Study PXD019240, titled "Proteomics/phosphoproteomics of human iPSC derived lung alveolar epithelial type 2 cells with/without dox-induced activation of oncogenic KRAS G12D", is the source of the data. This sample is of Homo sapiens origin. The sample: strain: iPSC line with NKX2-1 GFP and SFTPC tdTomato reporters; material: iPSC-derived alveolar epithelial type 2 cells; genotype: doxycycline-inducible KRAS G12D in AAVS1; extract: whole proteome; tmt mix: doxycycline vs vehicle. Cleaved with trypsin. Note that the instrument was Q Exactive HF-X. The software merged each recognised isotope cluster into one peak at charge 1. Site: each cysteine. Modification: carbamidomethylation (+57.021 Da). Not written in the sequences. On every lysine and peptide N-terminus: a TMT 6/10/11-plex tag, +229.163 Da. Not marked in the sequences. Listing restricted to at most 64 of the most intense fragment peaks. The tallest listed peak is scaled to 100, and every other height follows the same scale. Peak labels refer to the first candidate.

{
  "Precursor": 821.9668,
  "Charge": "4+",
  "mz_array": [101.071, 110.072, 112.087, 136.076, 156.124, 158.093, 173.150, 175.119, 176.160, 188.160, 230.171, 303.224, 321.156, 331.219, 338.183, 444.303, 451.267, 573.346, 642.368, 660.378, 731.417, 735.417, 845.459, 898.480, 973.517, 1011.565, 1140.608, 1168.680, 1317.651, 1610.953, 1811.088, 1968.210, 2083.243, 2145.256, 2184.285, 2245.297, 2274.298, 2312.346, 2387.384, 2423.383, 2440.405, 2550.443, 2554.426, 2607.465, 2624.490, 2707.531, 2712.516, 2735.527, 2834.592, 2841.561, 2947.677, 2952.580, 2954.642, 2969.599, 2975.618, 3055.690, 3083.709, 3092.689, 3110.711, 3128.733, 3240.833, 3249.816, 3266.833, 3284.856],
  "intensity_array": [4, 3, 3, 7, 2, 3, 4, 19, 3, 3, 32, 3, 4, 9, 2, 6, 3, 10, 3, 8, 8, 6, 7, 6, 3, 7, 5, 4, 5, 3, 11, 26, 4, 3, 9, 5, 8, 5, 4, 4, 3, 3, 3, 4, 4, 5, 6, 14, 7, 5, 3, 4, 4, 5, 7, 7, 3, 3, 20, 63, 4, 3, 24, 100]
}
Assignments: y(1) = 175.119; y(2) = 338.183; y(3) = 451.267; y(6) = 735.417; y(7) = 898.480; y(8) = 1011.565; y(9) = 1140.608; y(11) = 1610.953; y(12) = 1968.210; y(13) = 2083.243; y(14) = 2184.285; y(15) = 2312.346; y(16) = 2440.405; y(17) = 2554.426; y(19) = 2712.516; y(20) = 2841.561; y(21) = 2954.642; b(1) = 331.219; b(2) = 444.303; b(3) = 573.346; b(4) = 660.378; b(5) = 731.417; b(6) = 845.459; b(7) = 973.517; b(10) = 1317.651; b(13) = 2145.256; b(14) = 2274.298; b(15) = 2387.384; b(16) = 2550.443; b(17) = 2607.465; b(18) = 2735.527; b(19) = 2834.592; b(20) = 2947.677; y(1)-NH3 = 158.093; y(2)-NH3 = 321.156; y(16)-NH3 = 2423.383; b(4)-H2O = 642.368; a(1) = 303.224; a(18) = 2707.531; p = 3284.856; imm Q = 101.071; imm R-NH3 = 112.087; imm Y = 136.076; tag ion = 230.171
Candidate: TIESANQQTDKLKELYGQVLYR (prob. 99%)
Calculated monoisotopic mass: 3283.8385 Da
Mass error: -0.1 ppm
Share of listed intensity explained: 68%
Bond coverage: 20 of 21
Taxon: Homo sapiens
Observed mass: 3283.838 Da